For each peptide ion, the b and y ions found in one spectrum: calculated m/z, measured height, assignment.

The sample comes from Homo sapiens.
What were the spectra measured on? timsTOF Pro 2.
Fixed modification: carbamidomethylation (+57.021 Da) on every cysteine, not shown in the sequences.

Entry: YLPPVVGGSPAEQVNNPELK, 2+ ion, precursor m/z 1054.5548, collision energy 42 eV
260.197 Th / 100 <y2>
486.292 Th / 40 <y4>
570.329 Th / 9 <b5>
669.397 Th / 56 <b6>
726.419 Th / 42 <b7>
870.472 Th / 25 <b9>
1238.638 Th / 9 <y11>
1325.670 Th / 9 <y12>
1439.713 Th / 41 <y14>

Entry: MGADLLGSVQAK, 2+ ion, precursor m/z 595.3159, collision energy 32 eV
260.106 Th / 6 <b3>
346.208 Th / 9 <y3>
375.133 Th / 18 <b4>
445.277 Th / 8 <y4>
488.217 Th / 25 <b5>
532.309 Th / 12 <y5>
589.330 Th / 100 <y6>
601.301 Th / 12 <b6>
658.323 Th / 4 <b7>
702.414 Th / 51 <y7>
745.355 Th / 3 <b8>
815.499 Th / 32 <y8>
844.423 Th / 6 <b9>
930.525 Th / 18 <y9>
972.482 Th / 1 <b10>
1001.563 Th / 5 <y10>
1058.584 Th / 14 <y11>

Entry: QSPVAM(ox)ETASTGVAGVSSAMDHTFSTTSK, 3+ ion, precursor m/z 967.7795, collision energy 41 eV
670.341 Th / 81 <y6>
700.312 Th / 64 <y13++>
771.388 Th / 67 <y7>
813.875 Th / 63 <y16++>
860.382 Th / 68 <b8>
1018.451 Th / 40 <b10>
1023.474 Th / 60 <y9>
1072.002 Th / 100 <y22++>
1210.041 Th / 54 <y24++>
1312.584 Th / 28 <y12>

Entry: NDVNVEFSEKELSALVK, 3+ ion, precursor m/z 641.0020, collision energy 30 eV
230.077 Th / 58 <b2>
329.146 Th / 25 <b3>
359.265 Th / 24 <y3>
430.302 Th / 23 <y4>
517.334 Th / 19 <y5>
542.257 Th / 15 <b5>
552.319 Th / 28 <y10++>
625.853 Th / 39 <y11++>
690.374 Th / 28 <y12++>
739.909 Th / 50 <y13++>
759.461 Th / 19 <y7>
796.930 Th / 75 <y14++>
818.368 Th / 32 <b7>
846.464 Th / 100 <y15++>
887.947 Th / 33 <b16++>
903.978 Th / 19 <y16++>
1016.599 Th / 18 <y9>
1103.631 Th / 11 <y10>
1250.699 Th / 11 <y11>

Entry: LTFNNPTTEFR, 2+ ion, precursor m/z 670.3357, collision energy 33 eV
322.187 Th / 27 <y2>
362.207 Th / 31 <b3>
451.230 Th / 30 <y3>
476.250 Th / 41 <b4>
552.278 Th / 37 <y4>
590.293 Th / 53 <b5>
653.325 Th / 77 <y5>
750.378 Th / 100 <y6>
788.394 Th / 17 <b7>
864.421 Th / 62 <y7>
978.464 Th / 27 <y8>
1125.532 Th / 58 <y9>
1226.580 Th / 37 <y10>

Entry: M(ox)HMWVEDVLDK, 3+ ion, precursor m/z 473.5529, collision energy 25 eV
262.140 Th / 100 <y2>
375.224 Th / 58 <y3>
409.219 Th / 67 <y7++>
589.319 Th / 62 <y5>
602.221 Th / 57 <b4>
701.290 Th / 47 <b5>
718.362 Th / 55 <y6>
830.332 Th / 72 <b6>

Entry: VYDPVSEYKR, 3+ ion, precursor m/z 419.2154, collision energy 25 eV
378.166 Th / 44 <b3>
391.214 Th / 24 <y6++>
439.740 Th / 92 <y7++>
466.277 Th / 38 <y3>
497.254 Th / 81 <y8++>
578.785 Th / 88 <y9++>
595.320 Th / 67 <y4>
682.352 Th / 100 <y5>
781.420 Th / 57 <y6>
878.473 Th / 25 <y7>
993.500 Th / 11 <y8>

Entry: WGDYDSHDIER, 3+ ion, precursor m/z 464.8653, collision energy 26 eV
304.162 Th / 28 <y2>
335.169 Th / 53 <y5++>
359.135 Th / 4 <b3>
378.685 Th / 32 <y6++>
417.246 Th / 20 <y3>
436.199 Th / 28 <y7++>
517.731 Th / 36 <y8++>
532.273 Th / 45 <y4>
575.244 Th / 28 <y9++>
603.755 Th / 100 <y10++>
669.331 Th / 38 <y5>
756.363 Th / 37 <y6>
871.390 Th / 36 <y7>
1034.454 Th / 29 <y8>

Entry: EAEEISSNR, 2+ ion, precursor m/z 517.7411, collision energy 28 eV
376.194 Th / 75 <y3>
459.172 Th / 66 <b4>
463.226 Th / 100 <y4>
576.310 Th / 85 <y5>
705.353 Th / 59 <y6>
834.395 Th / 50 <y7>
860.363 Th / 49 <b8>
905.432 Th / 14 <y8>

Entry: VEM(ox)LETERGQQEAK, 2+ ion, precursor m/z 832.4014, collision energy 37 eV
475.251 Th / 79 <y4>
603.310 Th / 21 <y5>
660.331 Th / 95 <y6>
816.432 Th / 100 <y7>
945.475 Th / 36 <y8>
1004.472 Th / 43 <b8>
1175.565 Th / 90 <y10>

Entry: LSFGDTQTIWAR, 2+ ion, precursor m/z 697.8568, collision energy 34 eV
246.156 Th / 55 <y2>
348.192 Th / 25 <b3>
405.213 Th / 15 <b4>
432.235 Th / 100 <y3>
520.240 Th / 47 <b5>
545.319 Th / 37 <y4>
621.288 Th / 13 <b6>
646.367 Th / 75 <y5>
749.346 Th / 21 <b7>
774.426 Th / 48 <y6>
850.394 Th / 23 <b8>
875.473 Th / 83 <y7>
963.478 Th / 58 <b9>
990.500 Th / 18 <y8>
1047.522 Th / 57 <y9>
1149.557 Th / 11 <b10>
1194.590 Th / 40 <y10>
1281.622 Th / 28 <y11>

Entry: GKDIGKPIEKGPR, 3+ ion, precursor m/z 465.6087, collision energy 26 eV
301.151 Th / 25 <b3>
329.193 Th / 33 <y3>
348.706 Th / 33 <b7++>
398.737 Th / 23 <y7++>
414.235 Th / 16 <b4>
457.288 Th / 40 <y4>
491.296 Th / 38 <y9++>
533.816 Th / 36 <b10++>
547.838 Th / 37 <y10++>
586.331 Th / 38 <y5>
599.351 Th / 10 <b6>
605.351 Th / 100 <y11++>
699.415 Th / 17 <y6>
796.468 Th / 87 <y7>
809.488 Th / 20 <b8>
924.562 Th / 16 <y8>
938.531 Th / 5 <b9>
981.584 Th / 13 <y9>
1123.647 Th / 4 <b11>

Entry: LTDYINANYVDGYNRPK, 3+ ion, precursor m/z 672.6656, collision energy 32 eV
215.139 Th / 28 <b2>
244.166 Th / 19 <y2>
330.166 Th / 35 <b3>
425.214 Th / 20 <y7++>
474.749 Th / 15 <y8++>
493.229 Th / 26 <b4>
514.310 Th / 4 <y4>
606.313 Th / 10 <b5>
613.302 Th / 26 <y10++>
648.820 Th / 18 <y11++>
677.373 Th / 18 <y5>
705.842 Th / 84 <y12++>
720.356 Th / 20 <b6>
734.394 Th / 26 <y6>
762.384 Th / 37 <y13++>
791.393 Th / 8 <b7>
843.915 Th / 64 <y14++>
849.421 Th / 49 <y7>
901.429 Th / 100 <y15++>
905.436 Th / 8 <b8>
948.490 Th / 50 <y8>
951.953 Th / 27 <y16++>
1068.500 Th / 17 <b9>
1111.553 Th / 24 <y9>
1225.596 Th / 8 <y10>
1296.633 Th / 26 <y11>
1410.676 Th / 8 <y12>